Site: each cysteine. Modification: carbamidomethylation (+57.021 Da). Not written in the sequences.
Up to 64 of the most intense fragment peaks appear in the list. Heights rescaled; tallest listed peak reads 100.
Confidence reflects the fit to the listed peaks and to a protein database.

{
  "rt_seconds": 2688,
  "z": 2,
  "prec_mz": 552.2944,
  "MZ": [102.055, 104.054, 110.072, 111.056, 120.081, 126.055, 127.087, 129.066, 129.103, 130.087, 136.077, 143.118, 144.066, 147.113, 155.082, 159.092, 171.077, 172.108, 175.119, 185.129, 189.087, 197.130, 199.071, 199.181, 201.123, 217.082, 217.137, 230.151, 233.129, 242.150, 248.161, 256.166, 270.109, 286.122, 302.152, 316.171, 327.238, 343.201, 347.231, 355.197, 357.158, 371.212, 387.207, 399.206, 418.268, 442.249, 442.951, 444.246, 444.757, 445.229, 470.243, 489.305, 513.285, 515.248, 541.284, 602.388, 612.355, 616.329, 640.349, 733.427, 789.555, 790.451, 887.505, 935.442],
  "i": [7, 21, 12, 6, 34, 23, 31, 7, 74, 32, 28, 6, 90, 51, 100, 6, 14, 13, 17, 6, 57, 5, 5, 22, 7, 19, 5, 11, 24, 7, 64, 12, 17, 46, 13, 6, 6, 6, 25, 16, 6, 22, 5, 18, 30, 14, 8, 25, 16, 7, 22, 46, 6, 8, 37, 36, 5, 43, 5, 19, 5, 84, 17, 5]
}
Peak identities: 147.113 -> y_1, 248.161 -> y_2, 347.231 -> y_3, 418.268 -> y_4, 489.305 -> y_5, 602.388 -> y_6, 733.427 -> y_7, 790.451 -> y_8, 887.505 -> y_9, 217.082 -> b_2, 129.103 -> y_1-18, 130.087 -> y_1-17, 230.151 -> y_2-18, 199.071 -> b_2-18, 189.087 -> a_2, 242.150 -> AAV internal, 256.166 -> IAA internal, 286.122 -> PGM internal, 302.152 -> GMI internal, 316.171 -> MIA internal, 343.201 -> AAVT internal, 387.207 -> MIAA internal, 399.206 -> PGMI internal, 470.243 -> PGMIA internal, 541.284 -> PGMIAA internal, 104.054 -> M immonium
Peptide: DTPGMIAAVTK, confident, 99%
Source protein: L-serine dehydratase (sdaAB, A0A0B7GT57) | Protein positions: 153-163 | Measured neutral mass: 1102.574 Da | Order not fixed by the main ion series: D1-T2

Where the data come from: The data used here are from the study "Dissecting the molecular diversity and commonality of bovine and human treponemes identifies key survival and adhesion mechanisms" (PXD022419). Conditions of this sample: material: cell pellet. Cleavage enzyme: trypsin. The mass spectrometer was Q Exactive.